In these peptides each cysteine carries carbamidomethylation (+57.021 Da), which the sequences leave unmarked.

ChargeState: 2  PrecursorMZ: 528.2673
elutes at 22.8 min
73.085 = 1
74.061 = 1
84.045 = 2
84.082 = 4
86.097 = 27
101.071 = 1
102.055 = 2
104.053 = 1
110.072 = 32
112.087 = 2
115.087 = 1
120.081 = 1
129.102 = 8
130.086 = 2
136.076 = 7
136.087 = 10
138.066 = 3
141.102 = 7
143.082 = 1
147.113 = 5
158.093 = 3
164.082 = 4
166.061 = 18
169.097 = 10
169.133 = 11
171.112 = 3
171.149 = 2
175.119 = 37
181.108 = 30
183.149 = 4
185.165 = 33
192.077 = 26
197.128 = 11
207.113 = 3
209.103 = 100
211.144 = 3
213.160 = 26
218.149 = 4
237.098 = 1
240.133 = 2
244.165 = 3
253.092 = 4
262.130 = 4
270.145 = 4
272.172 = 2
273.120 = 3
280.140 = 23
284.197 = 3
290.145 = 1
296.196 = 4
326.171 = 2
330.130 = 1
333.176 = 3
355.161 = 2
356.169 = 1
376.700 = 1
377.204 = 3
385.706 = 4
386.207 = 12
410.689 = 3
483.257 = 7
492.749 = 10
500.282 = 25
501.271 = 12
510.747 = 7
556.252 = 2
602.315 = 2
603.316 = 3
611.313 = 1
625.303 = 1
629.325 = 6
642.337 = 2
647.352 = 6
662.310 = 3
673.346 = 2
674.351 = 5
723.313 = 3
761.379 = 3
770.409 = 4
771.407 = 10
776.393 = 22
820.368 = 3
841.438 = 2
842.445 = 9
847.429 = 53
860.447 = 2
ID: AHAFEPIDR
Probability: 99%
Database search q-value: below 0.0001; Protein match: Recombination-associated protein RdgC (MXAN_3131, Q1D7N9); Protein positions: 35-43; Protein's organism: Myxococcus xanthus; Measured neutral mass: 1054.520 Da
Peaks accounted for: {"175.119": "y1", "290.145": "y2", "500.282": "y4", "629.325": "y5", "776.393": "y6", "847.429": "y7", "492.749": "y8²⁺", "209.103": "b2", "280.140": "b3", "556.252": "b5", "158.093": "y1-NH3", "273.120": "y2-NH3", "386.207": "y3-NH3", "483.257": "y4-NH3", "611.313": "y5-H2O", "262.130": "b3-H2O", "181.108": "a2", "183.149": "int(PI-CO)", "211.144": "int(PI)", "326.171": "int(PID)", "356.169": "int(HAF)", "84.045": "immonium E-H2O", "86.097": "immonium L/I", "102.055": "immonium E", "110.072": "immonium H", "112.087": "immonium R-NH3", "120.081": "immonium F"}
Likely also present: VIAPATPADAK, charge 2, m/z 527.30; its peaks: y1 147.113, b2 213.160, y2 218.149, b3 284.197, y3 333.176, y6 602.315, y8 770.409, y9 841.438

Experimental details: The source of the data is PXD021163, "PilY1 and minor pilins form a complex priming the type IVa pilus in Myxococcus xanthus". organism=Myxococcus xanthus DK 1622. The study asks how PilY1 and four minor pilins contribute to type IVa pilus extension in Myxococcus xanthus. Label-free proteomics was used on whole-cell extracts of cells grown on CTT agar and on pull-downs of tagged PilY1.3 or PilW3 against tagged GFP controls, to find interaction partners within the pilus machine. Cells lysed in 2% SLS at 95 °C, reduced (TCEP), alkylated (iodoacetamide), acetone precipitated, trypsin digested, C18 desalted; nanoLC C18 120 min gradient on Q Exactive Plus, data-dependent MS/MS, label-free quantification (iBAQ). Recorded for this sample: strain: DK1622 derivative. The digest was prepared with trypsin.